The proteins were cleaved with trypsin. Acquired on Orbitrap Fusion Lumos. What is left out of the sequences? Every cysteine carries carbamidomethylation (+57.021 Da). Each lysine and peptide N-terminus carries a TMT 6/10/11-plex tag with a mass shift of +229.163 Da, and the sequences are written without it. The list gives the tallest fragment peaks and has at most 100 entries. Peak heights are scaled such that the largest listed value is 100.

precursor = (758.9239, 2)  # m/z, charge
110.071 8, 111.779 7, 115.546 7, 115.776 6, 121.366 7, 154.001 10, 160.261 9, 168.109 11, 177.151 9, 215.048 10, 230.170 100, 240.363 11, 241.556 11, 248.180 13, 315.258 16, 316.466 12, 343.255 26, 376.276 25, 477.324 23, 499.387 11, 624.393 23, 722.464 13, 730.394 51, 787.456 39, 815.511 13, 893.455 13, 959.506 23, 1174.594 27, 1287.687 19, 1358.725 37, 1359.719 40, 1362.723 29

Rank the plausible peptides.
LSQGDYFTK
Match confidence: 99%

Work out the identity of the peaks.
{"376.276": "y1", "477.324": "y2", "624.393": "y3", "787.456": "y4", "959.506": "y6", "1174.594": "y8", "343.255": "b1", "730.394": "b5", "893.455": "b6", "315.258": "a1", "230.170": "whole tag"}

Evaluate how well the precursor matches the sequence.
m/z (calc) = 758.9242; error = -0.4 ppm.

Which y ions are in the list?
y1, y2, y3, y4, y6 and y8.

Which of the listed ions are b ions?
b1, b5 and b6.

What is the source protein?
NAD(P)(+)--arginine ADP-ribosyltransferase (ART4, A0ABI7ZUT4), residues 77 to 85.